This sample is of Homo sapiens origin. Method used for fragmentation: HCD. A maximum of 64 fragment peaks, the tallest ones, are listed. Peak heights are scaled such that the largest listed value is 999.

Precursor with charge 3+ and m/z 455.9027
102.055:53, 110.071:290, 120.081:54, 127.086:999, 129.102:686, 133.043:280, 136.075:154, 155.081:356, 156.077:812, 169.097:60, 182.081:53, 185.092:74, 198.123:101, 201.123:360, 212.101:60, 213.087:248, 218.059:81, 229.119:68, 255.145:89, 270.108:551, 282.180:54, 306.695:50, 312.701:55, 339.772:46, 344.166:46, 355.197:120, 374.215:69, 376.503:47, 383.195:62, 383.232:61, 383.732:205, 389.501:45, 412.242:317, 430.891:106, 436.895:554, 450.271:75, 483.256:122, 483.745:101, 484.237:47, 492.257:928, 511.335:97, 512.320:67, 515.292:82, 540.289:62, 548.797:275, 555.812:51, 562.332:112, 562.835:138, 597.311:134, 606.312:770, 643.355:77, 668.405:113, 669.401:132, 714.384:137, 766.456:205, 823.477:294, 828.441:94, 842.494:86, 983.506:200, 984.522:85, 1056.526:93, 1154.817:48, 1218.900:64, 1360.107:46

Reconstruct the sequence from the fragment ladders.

Precursor: m/z 455.9027; charge: 3+; neutral mass: 1364.686 Da.

For the y series, read from the C-terminus and start from water plus a proton (19.018):
y1 156.077: +137.059 = H
y2 255.145: +99.068 = V
y4 511.335: +256.190 = maybe K + K
y6 669.401: +158.066 = possibly A + S, or G + T
y7 766.456: +97.055 = P
y8 823.477: +57.021 = G
y9 983.506: +160.029 = C(+57.02)
Step from the final y ion to the whole peptide (MH+): 382.19 = an unread stretch

Here is the b series, read from the N-terminus and starting from a proton (1.007):
b2 155.081: +154.074 = possibly G + P
b3 270.108: +115.027 = D
b4 383.195: +113.087 = L/I

Sequence with mass gaps: [154.074]DLC(cam)GP[158.066][256.190]VH. L is written for L/I.

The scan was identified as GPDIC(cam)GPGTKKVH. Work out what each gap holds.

The gap of 154.074 is GP, calculated 154.074.
The gap of 158.066 is GT, calculated 158.069.
The gap of 256.190 is KK, calculated 256.190.
Total: 1364.687 Da calculated, 1364.686 Da from the precursor.

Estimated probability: 99%
Annotated peaks:
m/z 156.077: y1
m/z 255.145: y2
m/z 511.335: y4
m/z 306.695: y5^2
m/z 669.401: y6
m/z 766.456: y7
m/z 383.732: y7^2
m/z 823.477: y8
m/z 412.242: y8^2
m/z 983.506: y9
m/z 492.257: y9^2
m/z 548.797: y10^2
m/z 606.312: y11^2
m/z 436.895: y12^3
m/z 155.081: b2
m/z 270.108: b3
m/z 383.195: b4
m/z 483.256: y9-18^2
m/z 483.745: y9-17^2
m/z 540.289: y10-17^2
m/z 127.086: a2
m/z 355.197: a4
m/z 185.092: internal PD-28
m/z 201.123: internal DI-28
m/z 212.101: internal GPG
m/z 213.087: internal PD
m/z 218.059: internal C(cam)G
m/z 229.119: internal DI
m/z 512.320: internal PGTKK
m/z 110.071: Imm-H
m/z 133.043: Imm-C(cam)